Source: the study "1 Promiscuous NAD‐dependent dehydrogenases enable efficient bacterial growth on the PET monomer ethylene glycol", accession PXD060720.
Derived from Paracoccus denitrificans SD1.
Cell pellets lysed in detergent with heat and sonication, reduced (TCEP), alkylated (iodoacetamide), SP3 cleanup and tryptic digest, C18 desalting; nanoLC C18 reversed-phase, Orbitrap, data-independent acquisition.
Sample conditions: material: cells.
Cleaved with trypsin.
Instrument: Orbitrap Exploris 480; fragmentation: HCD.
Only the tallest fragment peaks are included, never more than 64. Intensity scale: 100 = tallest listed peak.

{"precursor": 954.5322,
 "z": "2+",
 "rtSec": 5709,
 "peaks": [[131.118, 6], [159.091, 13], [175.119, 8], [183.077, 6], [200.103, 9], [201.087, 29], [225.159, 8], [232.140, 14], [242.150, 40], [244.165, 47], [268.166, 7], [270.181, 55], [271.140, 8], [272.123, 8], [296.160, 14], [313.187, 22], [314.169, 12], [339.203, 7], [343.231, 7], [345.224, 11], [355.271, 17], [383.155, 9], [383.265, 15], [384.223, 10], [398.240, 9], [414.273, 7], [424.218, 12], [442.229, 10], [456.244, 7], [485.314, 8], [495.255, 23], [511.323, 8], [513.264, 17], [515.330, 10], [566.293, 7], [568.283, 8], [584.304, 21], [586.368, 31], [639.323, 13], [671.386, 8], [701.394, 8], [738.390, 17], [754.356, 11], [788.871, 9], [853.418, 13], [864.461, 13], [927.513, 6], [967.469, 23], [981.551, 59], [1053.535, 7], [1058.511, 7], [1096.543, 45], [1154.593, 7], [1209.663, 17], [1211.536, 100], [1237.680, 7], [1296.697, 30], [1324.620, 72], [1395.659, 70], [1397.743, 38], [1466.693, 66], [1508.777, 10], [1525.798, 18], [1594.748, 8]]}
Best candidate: VGIIQTSLDPAAAWAAVPK
Confidence: confident, 99%
Also possible: none close
Molecular formula: C88H142N22O25; Precursor error: -0.9 ppm; Share of listed intensity explained: 34%; Cleavages seen: 10 of 18; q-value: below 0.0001; Protein: Carbon-nitrogen hydrolase family protein (Pden_0448, A1AZ68); Order not shown by the fragments: V1-I3, L8-D9, P10-A13, W14-A15, P18-K19
What each peak is: 159.091 Imm-W, 242.150 int. AAV, 244.165 y2, 268.166 int. AVP, 270.181 b3, 339.203 int. AAVP, 343.231 y3, 355.271 a4, 383.265 b4, 414.273 y4, 511.323 b5, 568.283 int. PAAAWA, 671.386 y6, 927.513 b9, 981.551 y10, 1209.663 y12, 1237.680 b13, 1296.697 y13, 1397.743 y14, 1508.777 y15-NH3, 1525.798 y15